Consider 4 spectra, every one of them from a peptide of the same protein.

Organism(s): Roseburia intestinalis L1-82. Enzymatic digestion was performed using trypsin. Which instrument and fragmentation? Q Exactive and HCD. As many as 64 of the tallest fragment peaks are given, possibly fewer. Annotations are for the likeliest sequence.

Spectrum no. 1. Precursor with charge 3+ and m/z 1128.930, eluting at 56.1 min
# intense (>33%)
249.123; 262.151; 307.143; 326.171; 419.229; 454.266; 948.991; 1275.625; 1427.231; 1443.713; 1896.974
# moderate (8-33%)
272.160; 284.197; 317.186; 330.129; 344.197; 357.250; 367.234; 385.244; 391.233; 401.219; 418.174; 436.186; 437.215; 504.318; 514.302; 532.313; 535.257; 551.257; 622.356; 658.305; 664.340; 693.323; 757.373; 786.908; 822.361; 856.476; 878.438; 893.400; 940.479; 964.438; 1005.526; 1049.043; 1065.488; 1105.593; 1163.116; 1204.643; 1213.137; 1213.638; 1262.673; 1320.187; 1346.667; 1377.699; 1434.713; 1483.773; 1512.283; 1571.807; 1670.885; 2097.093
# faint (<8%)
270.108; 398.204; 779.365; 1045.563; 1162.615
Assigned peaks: 307.143: y2 +C(cam)K, 436.186: y3 +E, 535.257: y4 +V, 693.323: y6 +GT, 822.361: y7 +E, 893.400: y8 +A, 964.438: y9 +A, 1065.488: y10 +T, 1275.625: y12 +PI, 1346.667: y13 +A, 1443.713: y14 +P, 1571.807: y15 +K, 1670.885: y16 +V, 1896.974: y18 +PE, 948.991: y18++, 1005.526: y19++ +L, 2097.093: y20 +S, 1049.043: y20++, 1105.593: y21++ +L, 1162.615: y22++ +N, 1213.137: y23++ +T, 1262.673: y24++ +V, 1320.187: y25++ +D, 1377.699: y26++ +D, 1427.231: y27++ +V, 1483.773: y28++ +I, 1512.283: y29++ +G, 249.123: b2 +FT, 419.229: b4 +IG, 532.313: b5 +I, 418.174: y3-H2O, 940.479: y18-NH3++, 344.197: b3-H2O, 401.219: b4-H2O, 514.302: b5-H2O, 391.233: a4, 504.318: a5, 272.160: TIG internal, 284.197: IGI internal, 326.171: PEV internal, 330.129: VDD internal, 385.244: TIGI internal, 454.266: PEVK internal, 622.356: PEVKPA internal, 1163.116: y22++ 13C, 1213.638: y23++ 13C
Peptide: FTIGIVDDVTNLSLPEVKPAPITAAEGTVEC(cam)K
Assignment confidence: confident, 99%

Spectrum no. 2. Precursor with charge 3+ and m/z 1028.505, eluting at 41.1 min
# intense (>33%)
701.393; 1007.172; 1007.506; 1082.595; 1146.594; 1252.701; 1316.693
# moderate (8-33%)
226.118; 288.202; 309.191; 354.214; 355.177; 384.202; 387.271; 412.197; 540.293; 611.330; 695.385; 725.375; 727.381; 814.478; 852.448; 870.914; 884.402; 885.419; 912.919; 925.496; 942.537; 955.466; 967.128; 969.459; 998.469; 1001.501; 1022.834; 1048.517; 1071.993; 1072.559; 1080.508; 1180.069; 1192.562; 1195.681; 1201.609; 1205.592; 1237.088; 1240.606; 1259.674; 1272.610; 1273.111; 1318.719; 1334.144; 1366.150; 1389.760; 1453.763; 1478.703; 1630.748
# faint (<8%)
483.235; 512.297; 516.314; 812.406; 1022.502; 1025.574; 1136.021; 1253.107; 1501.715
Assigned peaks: 288.202: y2 +LR, 387.271: y3 +V, 516.314: y4 +E, 701.393: y6 +GQ, 814.478: y7 +I, 942.537: y8 +Q, 1146.594: y10 +GM(ox), 1259.674: y11 +L, 1316.693: y12 +G, 1453.763: y13 +H, 727.381: y13++, 1180.069: y21++, 1237.088: y22++ +N, 1272.610: y23++ +A, 354.214: b4, 540.293: b5 +W, 611.330: b6 +A, 725.375: b7 +N, 812.406: b8 +S, 925.496: b9 +L, 1072.559: b10 +F, 1201.609: b11 +E, 1501.715: b14 +DNA, 1630.748: b15 +E, 884.402: b16++ +H, 912.919: b17++ +G, 969.459: b18++ +L, 1025.574: y9-CH4SO, 1082.595: y10-CH4SO, 1195.681: y11-CH4SO, 1252.701: y12-CH4SO, 1389.760: y13-CH4SO, 695.385: y13-CH4SO++, 1240.606: y23-CH4SO++, 512.297: a5, 1007.172: parent-CH4SO+++, 1022.502: parent-H2O+++, 1022.834: parent-NH3+++, 226.118: GPA internal, 355.177: PAW internal, 412.197: GPAW internal, 1007.506: parent-CH4SO+++ 13C, 1273.111: y23++ 13C
Peptide: KGPAWANSLFEDNAEHGLGM(ox)QIGQEVLR
Assignment confidence: confident, 99%

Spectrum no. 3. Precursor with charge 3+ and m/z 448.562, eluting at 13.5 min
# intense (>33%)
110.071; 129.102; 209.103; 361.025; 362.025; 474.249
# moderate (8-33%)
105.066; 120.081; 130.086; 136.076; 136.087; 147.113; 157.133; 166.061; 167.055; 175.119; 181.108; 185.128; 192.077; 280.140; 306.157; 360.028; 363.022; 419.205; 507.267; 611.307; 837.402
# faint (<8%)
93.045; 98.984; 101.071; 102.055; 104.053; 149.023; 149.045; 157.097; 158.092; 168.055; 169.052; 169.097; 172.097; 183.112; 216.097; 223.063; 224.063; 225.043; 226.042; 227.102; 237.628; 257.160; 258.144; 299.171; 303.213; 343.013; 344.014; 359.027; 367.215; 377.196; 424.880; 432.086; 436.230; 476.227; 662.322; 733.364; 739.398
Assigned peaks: 175.119: y1 +R, 306.157: y2 +M, 377.196: y3 +A, 474.249: y4 +P, 237.628: y4++, 611.307: y5 +H, 837.402: y7 +PE, 419.205: y7++, 476.227: y8++ +N, 424.880: y11+++ +HAL, 209.103: b2 +AH, 280.140: b3 +A, 507.267: b5 +LN, 733.364: b7 +PE, 158.092: y1-NH3, 181.108: a2, 157.133: AL-CO internal, 169.097: PA internal, 185.128: AL internal, 227.102: PE internal, 299.171: ALN internal, 436.230: HALN internal, 102.055: immonium E, 104.053: immonium M, 110.071: immonium H
Peptide: AHALNPEHPAMR
Assignment confidence: confident, 99%

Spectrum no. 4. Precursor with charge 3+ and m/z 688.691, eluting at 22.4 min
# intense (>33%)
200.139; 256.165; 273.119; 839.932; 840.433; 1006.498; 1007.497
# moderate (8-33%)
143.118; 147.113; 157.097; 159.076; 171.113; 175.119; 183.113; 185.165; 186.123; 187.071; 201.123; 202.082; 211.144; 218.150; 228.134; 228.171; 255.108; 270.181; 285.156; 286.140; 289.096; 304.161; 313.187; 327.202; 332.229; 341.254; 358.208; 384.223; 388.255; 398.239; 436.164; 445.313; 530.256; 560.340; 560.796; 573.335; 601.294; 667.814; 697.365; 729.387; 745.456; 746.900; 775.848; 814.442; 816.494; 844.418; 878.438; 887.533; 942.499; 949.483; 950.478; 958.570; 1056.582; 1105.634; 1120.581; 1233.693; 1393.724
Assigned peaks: 147.113: y1 +K, 332.229: y3 +GK, 445.313: y4 +I, 560.340: y5 +D, 745.456: y7 +GK, 816.494: y8 +A, 887.533: y9 +A, 958.570: y10 +A, 1105.634: y11 +F, 1233.693: y12 +Q, 1393.724: y13 +C(cam), 697.365: y13++, 746.900: y14++ +V, 839.932: y16++ +GE, 159.076: b2 +AS, 273.119: b3 +N, 255.108: b3-H2O, 950.478: b19-H2O++, 285.156: NIG internal, 286.140: GEV internal, 436.164: C(cam)QF internal, 840.433: y16++ 13C
Peptide: ASNIGEVC(cam)QFAAAGKDIGKK
Assignment confidence: confident, 99%
Probable co-eluting peptide: VGVIGAGTM(ox)GQGIAK, 2+, precursor 687.87. Ions: 157.097: b2, 218.150: y2, 256.165: b3, 388.255: y4, 573.335: y6, 878.438: y9, 1006.498: y11

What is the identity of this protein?
Pyruvate:ferredoxin oxidoreductase (nifJ, C7GD83).

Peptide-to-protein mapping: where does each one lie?
AHALNPEHPAMR (205-216), FTIGIVDDVTNLSLPEVKPAPITAAEGTVECK (391-422), KGPAWANSLFEDNAEHGLGMQIGQEVLR (866-893), ASNIGEVCQFAAAGKDIGKK (1014-1033).

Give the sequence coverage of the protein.
92 of 1181 residues covered (8%).